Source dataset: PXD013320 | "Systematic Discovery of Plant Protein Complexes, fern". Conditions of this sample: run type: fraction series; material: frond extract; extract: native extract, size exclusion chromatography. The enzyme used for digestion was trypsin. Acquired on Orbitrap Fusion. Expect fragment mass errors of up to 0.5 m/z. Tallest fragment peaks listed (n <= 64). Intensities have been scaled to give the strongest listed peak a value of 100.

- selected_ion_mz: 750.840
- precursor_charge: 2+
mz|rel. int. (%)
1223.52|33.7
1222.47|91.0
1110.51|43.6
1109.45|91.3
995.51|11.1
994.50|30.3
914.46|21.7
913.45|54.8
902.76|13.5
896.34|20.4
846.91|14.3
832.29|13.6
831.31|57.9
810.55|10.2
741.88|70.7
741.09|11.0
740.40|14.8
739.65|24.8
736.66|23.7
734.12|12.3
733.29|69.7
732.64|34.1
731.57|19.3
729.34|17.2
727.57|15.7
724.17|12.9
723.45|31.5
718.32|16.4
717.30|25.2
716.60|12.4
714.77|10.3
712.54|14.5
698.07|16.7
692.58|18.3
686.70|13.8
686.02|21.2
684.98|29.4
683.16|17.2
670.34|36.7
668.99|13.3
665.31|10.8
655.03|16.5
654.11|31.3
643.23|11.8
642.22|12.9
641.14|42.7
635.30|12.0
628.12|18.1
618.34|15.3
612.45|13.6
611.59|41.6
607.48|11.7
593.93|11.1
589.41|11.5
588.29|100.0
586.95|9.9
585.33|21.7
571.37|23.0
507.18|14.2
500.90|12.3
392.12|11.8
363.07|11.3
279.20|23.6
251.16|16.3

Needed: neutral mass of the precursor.
1499.665 Da = 2 × (m/z − 1.00728).

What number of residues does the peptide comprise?
The peptide is 12 residues long.

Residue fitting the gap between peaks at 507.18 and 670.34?
That is a gap of 163.16, so it matches tyrosine (Y) (residue mass 163.06).

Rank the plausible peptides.
  MFIDYNEPQTDK, 99%

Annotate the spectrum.
588.29 y5; 1109.45 y9; 1222.47 y10; 741.88 prec-H2O++; 831.31 y7; 913.45 b7; 1110.51 y9 13C; 611.59 y10++; 670.34 b5; 1223.52 y10 13C; 994.50 y8; 717.30 y6; 279.20 b2; 914.46 b7 13C; 896.34 b7-NH3; 251.16 a2; 507.18 b4; 832.29 y7 13C; 392.12 b3; 589.41 y5 13C; 363.07 y3; 995.51 y8 13C

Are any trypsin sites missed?
Count: 0.

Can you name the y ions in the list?
y3, y5, y6, y7, y8, y9 and y10.

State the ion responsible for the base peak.
For m/z 588.29, the assignment is y5: the last 5 residues (PQTDK), charge 1+.

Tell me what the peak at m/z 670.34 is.
Assignment for m/z 670.34: b5, i.e. the first 5 residues (MFIDY), charge 1+.